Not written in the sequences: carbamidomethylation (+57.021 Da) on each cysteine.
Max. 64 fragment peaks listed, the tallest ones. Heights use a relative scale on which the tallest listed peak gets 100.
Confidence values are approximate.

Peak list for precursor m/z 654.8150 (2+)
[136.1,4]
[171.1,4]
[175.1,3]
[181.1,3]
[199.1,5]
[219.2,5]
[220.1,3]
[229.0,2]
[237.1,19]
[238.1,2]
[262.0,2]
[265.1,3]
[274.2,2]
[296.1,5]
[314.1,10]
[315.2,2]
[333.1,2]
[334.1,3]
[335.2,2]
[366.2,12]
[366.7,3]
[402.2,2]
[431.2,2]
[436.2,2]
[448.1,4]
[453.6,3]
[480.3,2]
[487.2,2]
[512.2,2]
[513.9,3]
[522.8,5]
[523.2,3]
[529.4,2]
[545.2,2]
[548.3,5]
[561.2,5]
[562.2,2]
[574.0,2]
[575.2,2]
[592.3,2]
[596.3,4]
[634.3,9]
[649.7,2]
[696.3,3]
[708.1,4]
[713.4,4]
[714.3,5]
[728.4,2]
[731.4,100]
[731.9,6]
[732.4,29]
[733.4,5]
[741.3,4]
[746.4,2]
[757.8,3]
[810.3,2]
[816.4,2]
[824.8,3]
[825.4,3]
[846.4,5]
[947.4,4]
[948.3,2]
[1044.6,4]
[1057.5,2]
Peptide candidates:
1. TYPTDPPNTFR [0.99]
Molecular formula: C59H85N15O19
Precursor error: +0.6 ppm
Explained intensity: 51%
Cleavages seen: 6 of 10
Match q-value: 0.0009
Precursor neutral mass: 1307.615 Da
Order not fixed by the main ion series: T1-Y2, P7-F10
Interpreted peaks: Imm-Y (136.1) | y1 (175.1) | a2 (237.1) | b2 (265.1) | a3 (334.1) | y6++ (366.2) | y9++ (522.8) | y5 (634.3) | y6-H2O (713.4) | y6-NH3 (714.3) | y6 (731.4) | y7 (846.4) | y8 (947.4) | y8 iso1 (948.3) | y9 (1044.6)

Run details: The sample was sourced from Trichodesmium erythraeum IMS101. Recorded for this sample: strain: IMS101. Protease for the digest: trypsin. The mass spectrometer used for acquisition was Orbitrap Fusion. Fragments were measured at unit resolution, so match them within 0.5 m/z.